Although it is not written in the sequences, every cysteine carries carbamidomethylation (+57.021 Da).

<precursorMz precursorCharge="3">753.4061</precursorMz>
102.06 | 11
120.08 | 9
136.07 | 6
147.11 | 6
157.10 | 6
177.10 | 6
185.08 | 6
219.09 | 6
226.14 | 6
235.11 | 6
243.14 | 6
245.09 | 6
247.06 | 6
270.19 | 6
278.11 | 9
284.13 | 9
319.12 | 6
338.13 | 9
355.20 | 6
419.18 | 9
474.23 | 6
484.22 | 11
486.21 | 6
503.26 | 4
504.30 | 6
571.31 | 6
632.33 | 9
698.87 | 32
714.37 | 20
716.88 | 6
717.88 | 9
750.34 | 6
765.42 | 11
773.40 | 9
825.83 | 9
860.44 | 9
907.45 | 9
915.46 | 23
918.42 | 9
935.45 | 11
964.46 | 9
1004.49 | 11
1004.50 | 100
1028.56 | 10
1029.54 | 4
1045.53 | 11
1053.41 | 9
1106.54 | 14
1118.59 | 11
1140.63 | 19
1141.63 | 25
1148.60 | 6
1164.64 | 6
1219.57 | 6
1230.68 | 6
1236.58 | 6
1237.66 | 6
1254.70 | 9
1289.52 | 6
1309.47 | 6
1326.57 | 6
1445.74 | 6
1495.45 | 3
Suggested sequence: SGPVNVPYTLLLPSSTEGLTGR
Confidence: 90%
Mods: none
Matched intensity: 33%
Cleavages seen: 6 of 21
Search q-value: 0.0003
Neutral mass: 2257.196 Da
Order taken from the database: S1-T9, S14-T16, E17-R22
Identified fragments: 632.33: y6, 907.45: y9, 1004.50: y10, 1230.68: y12, 915.46: b9, 1028.56: b10, 1141.63: b11, 1254.70: b12, 243.14: y5-H2O++, 1237.66: b12-NH3, 136.07: imm. Y

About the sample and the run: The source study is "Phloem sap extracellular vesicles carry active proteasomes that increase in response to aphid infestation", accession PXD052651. Sample origin: Cucumis melo var. momordica. Experimental condition: material: phloem sap extracellular vesicles. Proteolysis: trypsin. The mass spectrometer was TripleTOF 5600.